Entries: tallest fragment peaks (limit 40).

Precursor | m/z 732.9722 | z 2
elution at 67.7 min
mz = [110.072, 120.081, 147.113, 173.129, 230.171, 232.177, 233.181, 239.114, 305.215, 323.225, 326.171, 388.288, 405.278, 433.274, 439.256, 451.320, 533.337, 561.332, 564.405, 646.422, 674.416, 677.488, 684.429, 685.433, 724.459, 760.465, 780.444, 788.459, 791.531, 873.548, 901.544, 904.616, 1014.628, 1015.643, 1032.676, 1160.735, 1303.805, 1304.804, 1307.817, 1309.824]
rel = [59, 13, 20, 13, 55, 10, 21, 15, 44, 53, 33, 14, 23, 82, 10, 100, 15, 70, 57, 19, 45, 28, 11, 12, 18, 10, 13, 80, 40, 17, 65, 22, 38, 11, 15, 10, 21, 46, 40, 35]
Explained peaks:
451.320: y1
564.405: y2
677.488: y3
791.531: y4
904.616: y5
1032.676: y6
433.274: b1
561.332: b2
674.416: b3
788.459: b4
901.544: b5
1014.628: b6
1015.643: y6-NH3
405.278: a1
533.337: a2
646.422: a3
760.465: a4
873.548: a5
724.459: prec-NH3^2
305.215: cleaved tag
First choice: [TMTpro]-QQLNLLK[TMTpro] [99%]
Mods: a TMTpro tag on the N-terminus and a TMTpro tag on K7 | Elemental formula: C54[13C]14H119N13[15N]4O17 | Calculated mass: 1463.9321 Da | Precursor mass error: -1.5 ppm | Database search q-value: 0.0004 | Species: Homo sapiens | Measured neutral mass: 1463.930 Da | Order taken from the database: none

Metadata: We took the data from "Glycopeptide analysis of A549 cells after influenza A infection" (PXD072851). Conditions of this sample: organism: Homo sapiens; influenza A virus; strain: A549; material: cells; fraction: F13. Digestion: trypsin. The data were collected using HCD fragmentation.